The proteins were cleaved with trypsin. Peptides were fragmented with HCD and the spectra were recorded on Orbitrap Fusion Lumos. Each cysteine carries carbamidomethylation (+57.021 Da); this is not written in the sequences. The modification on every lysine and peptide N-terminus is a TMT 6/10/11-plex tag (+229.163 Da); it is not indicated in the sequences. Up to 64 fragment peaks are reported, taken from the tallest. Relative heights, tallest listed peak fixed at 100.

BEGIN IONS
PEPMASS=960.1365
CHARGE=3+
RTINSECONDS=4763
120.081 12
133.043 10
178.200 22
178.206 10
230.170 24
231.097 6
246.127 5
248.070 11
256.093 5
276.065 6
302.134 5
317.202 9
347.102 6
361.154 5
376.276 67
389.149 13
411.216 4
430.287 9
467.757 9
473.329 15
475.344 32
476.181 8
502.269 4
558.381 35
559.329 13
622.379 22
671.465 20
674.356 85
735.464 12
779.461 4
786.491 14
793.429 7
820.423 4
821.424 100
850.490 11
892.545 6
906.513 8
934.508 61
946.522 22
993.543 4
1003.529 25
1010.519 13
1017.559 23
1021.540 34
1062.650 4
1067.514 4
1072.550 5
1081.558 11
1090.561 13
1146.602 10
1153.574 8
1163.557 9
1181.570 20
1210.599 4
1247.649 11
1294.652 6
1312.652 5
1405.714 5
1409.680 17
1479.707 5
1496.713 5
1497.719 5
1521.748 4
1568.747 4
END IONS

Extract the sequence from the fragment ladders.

Precursor m/z 960.1365 at 3+ works out to 2877.388 Da neutral mass.

Beginning at water plus a proton (19.018), read the y ions from the C-terminus:
y1 376.276: +357.258 = K(+229.16)
y2 475.344: +99.068 = V
y3 622.379: +147.035 = M(+15.99)
y4 735.464: +113.085 = L/I
y5 850.490: +115.026 = D
y6 1010.519: +160.029 = C(+57.02)
y7 1081.558: +71.039 = A
y8 1210.599: +129.041 = E
From the final y ion to the full peptide (MH+): 1667.80 = residues not identified by this step

From a start of one proton (1.007), the b ions read from the N-terminal end:
b1 317.202: +316.195 = S with the terminal +229.16
b2 430.287: +113.085 = L/I
b3 559.329: +129.042 = E
b4 674.356: +115.027 = D
b5 821.424: +147.068 = F
b6 934.508: +113.084 = L/I
b7 1021.540: +87.032 = S
b8 1181.570: +160.030 = C(+57.02)
b9 1294.652: +113.082 = L/I
b10 1409.680: +115.028 = D
b11 1496.713: +87.033 = S

Between the cleavages of b 1496.713 and y 1210.599, by the precursor mass: 172.09 = a gap that could be A + T

That gives SLEDFLSCLDS[172.09 Da]EACDLM[+15.9949]VK; these steps do not settle the rest. Leu and Ile weigh the same, so both are written L.

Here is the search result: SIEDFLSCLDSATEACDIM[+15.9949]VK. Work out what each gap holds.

172.09: AT, 172.085 by calculation
Whole peptide: calculated 2877.385 Da, measured 2877.388.

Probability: 99%
Assignments:
immonium F: 120.081
immonium C(cam): 133.043
tag ion: 230.170
internal-TE: 231.097
internal-SC: 248.070
internal-CD: 276.065
internal-ATE: 302.134
b1: 317.202
internal-ACD: 347.102
internal-LSC: 361.154
y1: 376.276
internal-CLD: 389.149
b2: 430.287
y2: 475.344
internal-SCLD: 476.181
y3-CH4SO: 558.381
b3: 559.329
y3: 622.379
y4-CH4SO: 671.465
b4: 674.356
y4: 735.464
y5-CH4SO: 786.491
a5: 793.429
b5: 821.424
y5: 850.490
a6: 906.513
b6: 934.508
y6-CH4SO: 946.522
a7: 993.543
b7-H2O: 1003.529
y6: 1010.519
y7-CH4SO: 1017.559
b7: 1021.540
y7: 1081.558
y8-CH4SO: 1146.602
a8: 1153.574
b8-H2O: 1163.557
b8: 1181.570
y8: 1210.599
y9-CH4SO: 1247.649
b9: 1294.652
y11-CH4SO: 1405.714
b10: 1409.680
b11: 1496.713
b11 iso1: 1497.719